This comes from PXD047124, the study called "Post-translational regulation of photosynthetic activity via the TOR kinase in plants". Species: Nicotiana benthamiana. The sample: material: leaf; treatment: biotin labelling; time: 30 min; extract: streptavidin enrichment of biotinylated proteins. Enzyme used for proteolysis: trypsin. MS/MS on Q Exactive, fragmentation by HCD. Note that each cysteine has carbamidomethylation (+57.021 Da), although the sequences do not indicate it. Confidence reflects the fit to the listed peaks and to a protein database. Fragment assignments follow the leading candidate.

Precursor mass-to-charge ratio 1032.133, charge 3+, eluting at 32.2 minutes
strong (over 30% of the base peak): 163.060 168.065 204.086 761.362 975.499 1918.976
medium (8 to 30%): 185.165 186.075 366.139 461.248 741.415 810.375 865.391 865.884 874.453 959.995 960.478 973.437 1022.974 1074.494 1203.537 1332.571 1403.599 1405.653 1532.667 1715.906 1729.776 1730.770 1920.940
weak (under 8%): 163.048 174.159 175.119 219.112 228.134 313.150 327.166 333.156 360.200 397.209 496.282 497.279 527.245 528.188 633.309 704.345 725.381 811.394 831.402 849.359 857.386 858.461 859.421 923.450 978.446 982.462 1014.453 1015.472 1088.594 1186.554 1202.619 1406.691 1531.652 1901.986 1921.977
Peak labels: {"633.31": "y5", "704.35": "y6", "761.36": "y7", "874.45": "y8", "975.50": "y9", "1202.62": "y11", "741.42": "b7", "397.21": "b4-H2O", "185.17": "a2", "168.07": "HexNAc-2H2O oxonium", "186.08": "HexNAc-H2O oxonium", "204.09": "HexNAc oxonium", "366.14": "HexHexNAc oxonium", "528.19": "Hex2HexNAc oxonium", "858.46": "Y0 2+", "960.00": "Y1 2+", "1715.91": "Y0", "1918.98": "Y1", "228.13": "internal-NI"}
Possible peptides: {"VIDSVN[Glycan:HexNAc2Hex6]ITLGAEDELK": 0.90}
Bond coverage: 6 of 15
Precursor neutral mass: 3093.377 Da
Stretches of unproven order: V1-V5, N6-I7, E12-K16